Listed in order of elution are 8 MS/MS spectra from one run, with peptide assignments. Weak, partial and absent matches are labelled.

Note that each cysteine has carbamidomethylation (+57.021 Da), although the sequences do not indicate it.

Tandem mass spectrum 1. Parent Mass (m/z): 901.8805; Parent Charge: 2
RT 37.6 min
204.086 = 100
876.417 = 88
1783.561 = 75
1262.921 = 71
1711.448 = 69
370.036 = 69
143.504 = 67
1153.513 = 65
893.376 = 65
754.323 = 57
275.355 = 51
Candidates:
* YDQNENYDNDKQTR [60%]
What each peak is: y12-NH3(2+) (754.323) | y7 (876.417) | parent-NH3(2+) (893.376) | y9 (1153.513)

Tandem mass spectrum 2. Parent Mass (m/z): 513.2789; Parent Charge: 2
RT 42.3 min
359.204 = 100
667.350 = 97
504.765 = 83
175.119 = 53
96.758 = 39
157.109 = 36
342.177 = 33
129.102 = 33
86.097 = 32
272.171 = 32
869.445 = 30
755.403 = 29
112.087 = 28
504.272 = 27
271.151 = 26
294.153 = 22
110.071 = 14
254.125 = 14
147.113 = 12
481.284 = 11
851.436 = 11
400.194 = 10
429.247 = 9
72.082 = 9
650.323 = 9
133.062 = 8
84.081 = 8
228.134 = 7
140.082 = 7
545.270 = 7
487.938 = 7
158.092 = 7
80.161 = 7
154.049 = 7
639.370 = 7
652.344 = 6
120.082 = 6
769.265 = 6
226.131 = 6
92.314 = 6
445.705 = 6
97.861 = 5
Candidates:
* RNPIGEPSR [99%]
Residues whose order the peaks leave open: P3-I4, G5-E6, P7-S8
What each peak is: immonium L/I (86.097) | immonium R-NH3 (112.087) | y1-H2O (157.109) | y1-NH3 (158.092) | y1 (175.119) | b2-NH3 (254.125) | b2 (271.151) | y3-NH3 (342.177) | y3 (359.204) | b4 (481.284) | parent-H2O(2+) (504.272) | parent-NH3(2+) (504.765) | y5 (545.270) | b6-NH3 (650.323) | b6 (667.350) | y7 (755.403) | b8 (851.436) | y8 (869.445)

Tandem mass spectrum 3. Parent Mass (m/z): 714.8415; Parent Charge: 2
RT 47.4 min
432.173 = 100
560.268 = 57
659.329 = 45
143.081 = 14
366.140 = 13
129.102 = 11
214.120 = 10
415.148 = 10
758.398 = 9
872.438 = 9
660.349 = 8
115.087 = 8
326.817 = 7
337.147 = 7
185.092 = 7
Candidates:
* AANGNENVVKPSDN [90%]
Residues whose order the peaks leave open: N3-E6, P11-N14
What each peak is: a2 (115.087) | b2 (143.081) | internal PS (185.092) | internal NV (214.120) | y4-NH3 (415.148) | y4 (432.173) | y5 (560.268) | y6 (659.329) | y7 (758.398) | y8 (872.438)

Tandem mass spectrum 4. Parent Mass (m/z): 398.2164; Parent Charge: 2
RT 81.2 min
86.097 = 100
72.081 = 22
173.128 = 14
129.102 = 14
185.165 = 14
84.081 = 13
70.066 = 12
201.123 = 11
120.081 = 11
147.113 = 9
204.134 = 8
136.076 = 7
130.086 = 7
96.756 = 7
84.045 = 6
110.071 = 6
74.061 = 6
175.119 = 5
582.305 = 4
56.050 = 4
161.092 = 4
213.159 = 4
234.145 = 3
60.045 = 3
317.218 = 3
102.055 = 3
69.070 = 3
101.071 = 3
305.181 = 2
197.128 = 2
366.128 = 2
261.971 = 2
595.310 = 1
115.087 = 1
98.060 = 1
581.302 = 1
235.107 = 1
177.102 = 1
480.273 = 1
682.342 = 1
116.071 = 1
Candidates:
* LSDYLGK [99%]
Residues whose order the peaks leave open: D3-Y4
What each peak is: immonium S (60.045) | immonium K-NH3 (84.081) | immonium L/I (86.097) | y1-H2O (129.102) | y1-NH3 (130.086) | immonium Y (136.076) | y1 (147.113) | a2 (173.128) | b2 (201.123) | y2 (204.134) | y3 (317.218) | internal SDY (366.128) | y5 (595.310) | y6 (682.342)

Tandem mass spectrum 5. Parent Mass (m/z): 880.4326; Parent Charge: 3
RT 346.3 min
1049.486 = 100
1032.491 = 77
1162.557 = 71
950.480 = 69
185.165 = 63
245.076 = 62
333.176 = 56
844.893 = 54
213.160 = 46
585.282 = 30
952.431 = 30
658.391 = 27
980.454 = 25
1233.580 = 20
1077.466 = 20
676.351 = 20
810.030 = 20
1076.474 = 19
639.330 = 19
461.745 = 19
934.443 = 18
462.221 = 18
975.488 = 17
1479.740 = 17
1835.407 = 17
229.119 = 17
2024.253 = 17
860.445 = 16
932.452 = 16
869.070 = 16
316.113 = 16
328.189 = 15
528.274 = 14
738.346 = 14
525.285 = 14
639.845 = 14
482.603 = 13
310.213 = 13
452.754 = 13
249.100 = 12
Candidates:
* VLTKEDTYVIDEAIDEETLEGEK [90%]
Residues whose order the peaks leave open: V1-L2, T3-Y8, I10-D11, I14-D15, T18-L19, G21-K23
What each peak is: a2 (185.165) | b2 (213.160) | internal DEA (316.113) | internal VID (328.189) | y3 (333.176) | y4 (462.221) | b9(2+) (525.285) | b11(2+) (639.330) | y6 (676.351) | y8 (934.443) | b8 (950.480) | y10 (1162.557) | y11 (1233.580)

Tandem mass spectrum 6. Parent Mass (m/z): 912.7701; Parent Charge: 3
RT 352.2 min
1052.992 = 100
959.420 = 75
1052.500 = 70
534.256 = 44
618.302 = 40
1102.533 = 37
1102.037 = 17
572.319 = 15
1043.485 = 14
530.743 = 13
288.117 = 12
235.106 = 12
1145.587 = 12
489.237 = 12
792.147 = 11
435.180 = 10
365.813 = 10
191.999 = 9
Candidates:
* ATDFVVPGPGKLEMSFTPEDGSAPMR [90%]
Residues whose order the peaks leave open: A1-D3, P7-F16, P18-D20, G21-R26
What each peak is: internal SF (235.106) | b3 (288.117) | b4 (435.180) | y10(2+) (530.743) | b5 (534.256) | y6 (618.302) | y9 (959.420) | y20-H2O(2+) (1043.485) | y20(2+) (1052.500) | y21(2+) (1102.037) | y21(2+) isotope (1102.533)

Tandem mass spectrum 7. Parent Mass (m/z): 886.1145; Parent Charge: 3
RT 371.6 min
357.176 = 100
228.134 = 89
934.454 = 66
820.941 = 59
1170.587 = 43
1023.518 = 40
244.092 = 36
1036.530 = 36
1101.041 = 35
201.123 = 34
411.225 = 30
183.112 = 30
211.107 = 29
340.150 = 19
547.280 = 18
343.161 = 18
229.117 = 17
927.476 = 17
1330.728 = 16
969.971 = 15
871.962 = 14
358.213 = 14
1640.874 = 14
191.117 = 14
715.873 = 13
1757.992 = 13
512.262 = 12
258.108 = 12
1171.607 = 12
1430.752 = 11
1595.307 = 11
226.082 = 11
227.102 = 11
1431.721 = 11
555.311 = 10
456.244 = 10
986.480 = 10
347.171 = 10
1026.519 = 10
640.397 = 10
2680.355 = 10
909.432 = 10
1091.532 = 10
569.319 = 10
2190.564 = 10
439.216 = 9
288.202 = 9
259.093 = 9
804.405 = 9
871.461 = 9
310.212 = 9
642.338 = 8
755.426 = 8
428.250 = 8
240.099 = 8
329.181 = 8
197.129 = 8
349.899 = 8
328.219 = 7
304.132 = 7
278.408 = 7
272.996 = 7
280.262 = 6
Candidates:
* LNEVESNETPIFIFHPIEGSVER [99%]
Residues whose order the peaks leave open: L1-N2, S6-E8, P10-I11, H15-P16, I17-E18, G19-R23
What each peak is: internal EV-CO (201.123) | b2-NH3 (211.107) | internal NE-H2O (226.082) | b2 (228.134) | internal EV (229.117) | internal NE (244.092) | a3 (329.181) | b3-NH3 (340.150) | internal NEV (343.161) | b3 (357.176) | internal PIF (358.213) | a4 (428.250) | b4-NH3 (439.216) | b4 (456.244) | y9(2+) (512.262) | y5 (547.280) | y11(2+) (642.338) | y12(2+) (715.873) | internal PIFIFH (755.426) | y14(2+) (820.941) | y15(2+) (871.461) | y15(2+) isotope (871.962) | y16-NH3(2+) (927.476) | b16(2+) (934.454) | y9 (1023.518) | y18(2+) (1036.530) | y19(2+) (1101.041) | y10 (1170.587) | y12 (1430.752) | y14 (1640.874)

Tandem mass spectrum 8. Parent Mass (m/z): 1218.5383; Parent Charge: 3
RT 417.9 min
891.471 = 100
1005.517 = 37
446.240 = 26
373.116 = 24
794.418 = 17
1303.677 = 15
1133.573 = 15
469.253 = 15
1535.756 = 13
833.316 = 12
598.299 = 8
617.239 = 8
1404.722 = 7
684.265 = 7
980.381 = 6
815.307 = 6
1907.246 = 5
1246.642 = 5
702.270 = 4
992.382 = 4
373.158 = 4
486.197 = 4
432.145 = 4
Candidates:
* SEPCDLMFFGSDDNFENIMTGLQNPPVEFFR [90%]
Residues whose order the peaks leave open: S1-L6, F9-I18, P26-V27, F29-R31
What each peak is: internal PCD (373.116) | y7(2+) (446.240) | y3 (469.253) | internal PCDL (486.197) | y4 (598.299) | internal PCDLM (617.239) | b6-H2O (684.265) | b6 (702.270) | y6 (794.418) | b7-H2O (815.307) | b7 (833.316) | y7 (891.471) | b8 (980.381) | y8 (1005.517) | y9 (1133.573) | y10 (1246.642) | y11 (1303.677) | y12 (1404.722) | y13 (1535.756)

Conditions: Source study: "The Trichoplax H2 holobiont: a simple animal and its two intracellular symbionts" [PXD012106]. The analysed material came from Trichoplax sp. H2. The sample: material: whole animals. Enzymatic digestion was performed using trypsin. Tandem mass spectra were obtained on Q Exactive by means of HCD fragmentation.